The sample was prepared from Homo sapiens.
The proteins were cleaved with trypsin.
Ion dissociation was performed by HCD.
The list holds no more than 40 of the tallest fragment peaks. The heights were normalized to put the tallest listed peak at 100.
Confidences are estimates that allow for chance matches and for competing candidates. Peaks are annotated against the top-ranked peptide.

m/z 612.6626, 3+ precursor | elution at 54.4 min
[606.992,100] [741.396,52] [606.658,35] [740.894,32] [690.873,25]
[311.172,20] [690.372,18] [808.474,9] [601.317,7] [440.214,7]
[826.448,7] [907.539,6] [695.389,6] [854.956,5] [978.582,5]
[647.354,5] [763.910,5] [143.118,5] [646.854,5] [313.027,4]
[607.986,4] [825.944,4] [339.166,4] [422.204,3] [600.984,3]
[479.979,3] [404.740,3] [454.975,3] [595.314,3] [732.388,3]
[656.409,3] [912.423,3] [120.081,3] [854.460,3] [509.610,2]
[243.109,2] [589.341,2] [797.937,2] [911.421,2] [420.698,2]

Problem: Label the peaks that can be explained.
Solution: y5 695.389, y6 808.474, y6++ 404.740, y7 907.539, y8 978.582, y10++ 589.341, y11++ 646.854, y12++ 690.372, y13++ 740.894, y15++ 825.944, y16++ 854.460, b3 243.109, y13-NH3++ 732.388, b4-NH3 339.166, b5-NH3 440.214, b10-H2O 911.421, precursor-H2O+++ 606.658, imm. F 120.081, y11++ iso1 647.354, y12++ iso1 690.873, y13++ iso1 741.396, y15++ iso1 826.448, b10-H2O iso1 912.423

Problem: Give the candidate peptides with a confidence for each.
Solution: QGGITSDQAAVISKFWK - 99%

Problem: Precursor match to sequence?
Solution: Compared with the calculated m/z (612.6599), the error amounts to +4.5 ppm.